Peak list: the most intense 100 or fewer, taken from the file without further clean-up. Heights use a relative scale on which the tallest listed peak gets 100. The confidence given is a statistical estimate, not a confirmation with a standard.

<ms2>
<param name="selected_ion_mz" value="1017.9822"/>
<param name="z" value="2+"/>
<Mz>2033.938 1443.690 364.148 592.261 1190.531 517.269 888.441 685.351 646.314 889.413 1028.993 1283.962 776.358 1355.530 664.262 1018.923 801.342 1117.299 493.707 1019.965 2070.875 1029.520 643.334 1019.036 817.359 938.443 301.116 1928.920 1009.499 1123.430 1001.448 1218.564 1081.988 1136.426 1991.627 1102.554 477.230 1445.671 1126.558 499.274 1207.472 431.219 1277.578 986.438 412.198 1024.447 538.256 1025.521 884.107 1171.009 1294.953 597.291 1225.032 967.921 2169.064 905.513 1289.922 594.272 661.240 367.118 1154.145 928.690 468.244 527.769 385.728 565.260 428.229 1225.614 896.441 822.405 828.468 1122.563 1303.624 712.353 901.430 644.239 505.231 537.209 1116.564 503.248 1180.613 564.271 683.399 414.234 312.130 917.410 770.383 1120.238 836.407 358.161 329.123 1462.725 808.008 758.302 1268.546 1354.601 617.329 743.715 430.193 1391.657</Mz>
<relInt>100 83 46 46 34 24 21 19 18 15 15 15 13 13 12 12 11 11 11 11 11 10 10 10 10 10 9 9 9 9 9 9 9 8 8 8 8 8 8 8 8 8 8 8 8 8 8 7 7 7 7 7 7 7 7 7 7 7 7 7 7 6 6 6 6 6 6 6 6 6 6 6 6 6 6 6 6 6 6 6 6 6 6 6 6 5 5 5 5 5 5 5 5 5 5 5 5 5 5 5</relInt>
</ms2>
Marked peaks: y(4) (517.269), y(5) +E (646.314), y(7) +LE (888.441), y(9) +TL (1102.554), y(12) +PED (1443.690), y(14)++ +LD (836.407), b(3) +SFE (364.148), b(4) +L (477.230), b(5) +D (592.261), internal ELD (358.161)
Peptide matches:
1. SFELDPEDTLLEENEVR - 90%
PTMs: none
Formula: C87H135N21O35
Calculated monoisotopic mass: 2033.9429 Da
Error: +3.4 ppm
Bonds covered: 7 of 16
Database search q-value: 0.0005
Source protein: Alpha-parvin (Parva, Q9EPC1)
Residues: 65-81
Protein's organism: Mus musculus

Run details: Biological source: Mus musculus. The sample: material: sperm from caudal epididymis; time: 8 weeks old; multiplexed genotypes: Tmem232 knockout and wild type. Proteins were cut into peptides with trypsin. MS instrument: timsTOF Pro. The software merged each recognised isotope cluster into one peak at charge 1.